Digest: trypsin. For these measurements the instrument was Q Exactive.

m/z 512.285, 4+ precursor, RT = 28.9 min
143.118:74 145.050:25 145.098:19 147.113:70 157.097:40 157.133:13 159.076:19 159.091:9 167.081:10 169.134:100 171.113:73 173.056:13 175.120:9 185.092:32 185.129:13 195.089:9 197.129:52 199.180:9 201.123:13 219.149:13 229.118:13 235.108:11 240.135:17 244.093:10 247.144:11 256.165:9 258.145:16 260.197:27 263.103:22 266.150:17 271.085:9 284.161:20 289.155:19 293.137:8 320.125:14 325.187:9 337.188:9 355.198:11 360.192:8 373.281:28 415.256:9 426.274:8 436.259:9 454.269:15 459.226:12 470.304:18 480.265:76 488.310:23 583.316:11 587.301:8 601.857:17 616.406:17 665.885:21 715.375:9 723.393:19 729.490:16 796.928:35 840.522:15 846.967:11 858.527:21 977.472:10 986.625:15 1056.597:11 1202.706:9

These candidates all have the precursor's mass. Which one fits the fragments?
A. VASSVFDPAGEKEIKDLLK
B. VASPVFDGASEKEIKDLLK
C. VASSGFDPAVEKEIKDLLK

VASPVFDGASEKEIKDLLK, option B. Matched fragment ions of the b and y series: 10 for A, 17 for B and 10 for C.

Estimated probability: 99%
Matched peaks: y1 147.113, y2 260.197, y3 373.281, y4 488.310, y5 616.406, y6 729.490, y7 858.527, y8 986.625, y10 1202.706, y10^2 601.857, y12^2 665.885, y13^2 723.393, y14^2 796.928, b2 171.113, b3 258.145, b4 355.198, b5 454.269, y4-H2O 470.304, y7-H2O 840.522, b3-H2O 240.135, b4-H2O 337.188, b5-H2O 436.259, b6-H2O 583.316, a2 143.118, a5 426.274, int(SP-CO) 157.097, int(AS) 159.076, int(SP-H2O) 167.081, int(PV-CO) 169.134, int(DG) 173.056, int(SP) 185.092, int(PV) 197.129, int(DL-CO) 201.123, int(VF-CO) 219.149, int(DL) 229.118, int(FD-CO) 235.108, int(DGA) 244.093, int(VF) 247.144, int(FD) 263.103, int(SPV-H2O) 266.150, int(SPV) 284.161, int(FDG) 320.125, int(PVFD) 459.226